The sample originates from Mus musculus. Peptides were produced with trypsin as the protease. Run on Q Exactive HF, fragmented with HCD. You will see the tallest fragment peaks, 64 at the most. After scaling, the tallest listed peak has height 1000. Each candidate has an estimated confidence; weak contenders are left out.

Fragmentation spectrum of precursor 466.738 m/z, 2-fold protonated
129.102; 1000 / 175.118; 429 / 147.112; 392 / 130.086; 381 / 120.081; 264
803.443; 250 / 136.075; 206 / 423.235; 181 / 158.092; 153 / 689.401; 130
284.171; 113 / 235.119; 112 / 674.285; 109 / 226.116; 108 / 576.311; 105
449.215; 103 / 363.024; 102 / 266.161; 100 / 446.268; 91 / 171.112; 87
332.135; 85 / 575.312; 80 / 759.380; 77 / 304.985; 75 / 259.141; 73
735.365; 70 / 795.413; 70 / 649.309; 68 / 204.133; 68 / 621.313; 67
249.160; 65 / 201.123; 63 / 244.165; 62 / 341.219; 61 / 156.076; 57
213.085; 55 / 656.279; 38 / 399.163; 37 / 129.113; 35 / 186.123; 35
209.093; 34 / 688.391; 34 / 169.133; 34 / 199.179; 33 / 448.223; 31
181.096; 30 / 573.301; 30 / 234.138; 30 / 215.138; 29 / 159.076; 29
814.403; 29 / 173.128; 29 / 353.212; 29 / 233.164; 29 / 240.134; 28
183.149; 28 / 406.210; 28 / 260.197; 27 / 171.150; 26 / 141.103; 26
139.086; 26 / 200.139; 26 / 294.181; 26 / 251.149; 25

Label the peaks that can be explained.
| m/z | ion |
|---|---|
| 147.112 | y(1) |
| 284.171 | y(2) |
| 795.413 | y(6) |
| 235.119 | b(2) |
| 649.309 | b(5) |
| 129.102 | y(1)-H2O |
| 130.086 | y(1)-NH3 |
| 266.161 | y(2)-H2O |
| 332.135 | b(3)-H2O |
| 621.313 | a(5) |

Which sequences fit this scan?
HPDWLHK
Confidence: highly likely, 95%

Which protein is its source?
DNA polymerase epsilon catalytic subunit A (Pole, Q9WVF7), residues 1163 to 1169.